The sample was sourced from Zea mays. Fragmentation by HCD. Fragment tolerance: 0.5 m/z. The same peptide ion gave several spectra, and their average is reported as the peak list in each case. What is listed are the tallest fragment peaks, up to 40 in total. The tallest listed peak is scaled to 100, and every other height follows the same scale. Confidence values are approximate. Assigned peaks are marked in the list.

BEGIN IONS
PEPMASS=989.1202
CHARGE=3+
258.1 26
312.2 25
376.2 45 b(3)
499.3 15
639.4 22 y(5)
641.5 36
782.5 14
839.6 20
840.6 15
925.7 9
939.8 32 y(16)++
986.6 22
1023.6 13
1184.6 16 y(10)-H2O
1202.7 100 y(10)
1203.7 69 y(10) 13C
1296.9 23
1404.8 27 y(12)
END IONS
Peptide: DLFYGYDTLMENVSDPSHIEFAHHK
Estimated confidence: weak, 60%
Other candidates: none found